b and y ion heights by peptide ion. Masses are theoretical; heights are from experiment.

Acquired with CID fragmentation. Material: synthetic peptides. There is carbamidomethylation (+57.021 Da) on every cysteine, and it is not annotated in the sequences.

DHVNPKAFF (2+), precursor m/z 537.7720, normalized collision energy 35
166.09 <121> y1 / 253.09 <666> b2 / 313.15 <242> y2 / 346.18 <61> b6(2+)
352.16 <545> b3 / 381.70 <30> b7(2+) / 455.23 <999> b8(2+) / 466.20 <424> b4
480.26 <454> y8(2+) / 512.29 <91> y4 / 563.26 <30> b5 / 609.34 <454> y5
691.35 <212> b6 / 723.38 <636> y6 / 762.39 <182> b7 / 822.45 <515> y7
909.46 <242> b8

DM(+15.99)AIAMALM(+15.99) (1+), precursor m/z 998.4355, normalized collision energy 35
334.11 <20> b3 / 350.17 <30> y3 / 447.19 <20> b4 / 481.21 <130> y4
518.23 <60> b5 / 552.25 <160> y5 / 649.27 <270> b6 / 665.34 <40> y6
720.31 <629> b7 / 736.37 <50> y7 / 833.39 <999> b8

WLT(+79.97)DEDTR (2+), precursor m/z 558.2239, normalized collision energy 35
175.12 <60> y1 / 260.62 <130> y4(2+) / 276.17 <999> y2 / 300.17 <200> b2
318.14 <10> y5(2+) / 391.19 <120> y3 / 408.64 <20> y6(2+) / 465.18 <200> y7(2+)
481.18 <220> b3 / 520.24 <250> y4 / 596.21 <110> b4 / 635.26 <310> y5
725.25 <180> b5 / 816.28 <519> y6 / 840.28 <619> b6 / 929.36 <80> y7
941.33 <10> b7

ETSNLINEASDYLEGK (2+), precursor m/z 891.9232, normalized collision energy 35
333.18 <70> y3 / 446.26 <80> y4 / 545.26 <90> b5 / 609.32 <110> y5
658.34 <110> b6 / 724.35 <130> y6 / 733.36 <10> y13(2+) / 772.38 <30> b7
776.88 <50> y14(2+) / 811.38 <320> y7 / 827.40 <10> y15(2+) / 882.42 <280> y8
901.43 <20> b8 / 972.46 <50> b9 / 1011.46 <190> y9 / 1059.50 <20> b10
1125.51 <999> y10 / 1174.52 <40> b11 / 1238.59 <470> y11 / 1337.59 <40> b12
1351.67 <60> y12 / 1450.67 <50> b13 / 1465.72 <20> y13 / 1552.75 <10> y14
1579.71 <80> b14

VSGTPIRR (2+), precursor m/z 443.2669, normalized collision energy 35
175.12 <820> y1 / 187.11 <313> b2 / 244.13 <60> b3 / 271.18 <611> y4(2+)
321.71 <194> y5(2+) / 331.22 <75> y2 / 345.18 <283> b4 / 350.22 <537> y6(2+)
393.73 <999> y7(2+) / 541.36 <895> y4 / 555.31 <89> b6 / 642.40 <45> y5
699.43 <194> y6 / 711.41 <775> b7 / 786.46 <89> y7

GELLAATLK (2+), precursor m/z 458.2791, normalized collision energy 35
147.11 <20> y1 / 187.07 <410> b2 / 260.20 <40> y2 / 300.16 <519> b3
361.24 <160> y3 / 365.25 <440> y7(2+) / 413.24 <430> b4 / 432.28 <340> y4
484.28 <200> b5 / 503.32 <979> y5 / 555.31 <130> b6 / 616.40 <979> y6
656.36 <40> b7 / 729.49 <999> y7 / 769.45 <40> b8

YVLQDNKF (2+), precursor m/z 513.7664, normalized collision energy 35
166.09 <190> y1 / 262.13 <10> y4(2+) / 263.14 <440> b2 / 294.18 <30> y2
326.16 <20> y5(2+) / 376.22 <90> b3 / 382.70 <120> y6(2+) / 408.22 <150> y3
431.23 <300> b7(2+) / 432.23 <110> y7(2+) / 504.28 <719> b4 / 523.25 <100> y4
619.31 <110> b5 / 651.31 <210> y5 / 733.35 <30> b6 / 764.39 <999> y6
861.45 <240> b7 / 863.46 <30> y7

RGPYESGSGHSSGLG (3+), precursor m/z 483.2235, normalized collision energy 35
156.09 <47> b3(2+) / 189.12 <31> y2 / 246.14 <16> y3 / 302.15 <94> b5(2+)
333.18 <31> y4 / 345.66 <125> b6(2+) / 351.16 <109> y8(2+) / 374.17 <62> b7(2+)
379.68 <125> y9(2+) / 417.69 <281> b8(2+) / 420.21 <47> y5 / 423.19 <203> y10(2+)
446.20 <140> b9(2+) / 474.25 <187> b4 / 557.27 <78> y6 / 558.25 <47> b11(2+)
569.24 <31> y12(2+) / 601.76 <94> b12(2+) / 603.29 <234> b5 / 614.29 <203> y7
630.27 <999> b13(2+) / 646.28 <47> y14(2+) / 686.82 <984> b14(2+) / 690.32 <109> b6
701.32 <109> y8 / 747.34 <78> b7 / 758.34 <47> y9 / 834.37 <16> b8
845.37 <31> y10

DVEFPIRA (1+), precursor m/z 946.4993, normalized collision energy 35
456.29 <50> y4 / 588.27 <10> b5 / 603.36 <839> y5 / 732.40 <30> y6
831.47 <999> y7 / 857.45 <150> b7

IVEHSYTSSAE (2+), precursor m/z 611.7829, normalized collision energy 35
213.16 <46> b2 / 219.10 <292> y2 / 306.13 <169> y3 / 342.20 <31> b3
365.18 <15> b6(2+) / 393.16 <277> y4 / 415.71 <31> b7(2+) / 441.19 <31> y8(2+)
459.22 <138> b8(2+) / 479.26 <92> b4 / 494.21 <645> y5 / 502.74 <230> b9(2+)
538.26 <522> b10(2+) / 555.24 <77> y10(2+) / 566.29 <108> b5 / 657.27 <61> y6
729.36 <446> b6 / 744.30 <77> y7 / 830.40 <815> b7 / 881.36 <77> y8
917.44 <538> b8 / 1004.47 <553> b9 / 1010.41 <200> y9 / 1075.51 <999> b10
1109.47 <31> y10

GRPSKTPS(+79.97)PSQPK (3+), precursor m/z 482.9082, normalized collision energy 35
199.61 <20> b4(2+) / 214.13 <90> b2 / 244.17 <140> y2 / 278.66 <40> y5(2+)
314.18 <80> b6(2+) / 362.16 <110> y6(2+) / 362.71 <30> b7(2+) / 372.22 <20> y3
398.21 <30> b4 / 410.68 <659> y7(2+) / 446.21 <270> b8(2+) / 459.26 <30> y4
461.21 <100> y8(2+) / 494.73 <20> b9(2+) / 526.31 <270> b5 / 538.25 <80> b10(2+)
556.31 <999> y5 / 568.77 <60> y10(2+) / 602.28 <90> b11(2+) / 617.30 <60> y11(2+)
627.36 <230> b6 / 723.31 <30> y6 / 724.41 <10> b7 / 820.36 <40> y7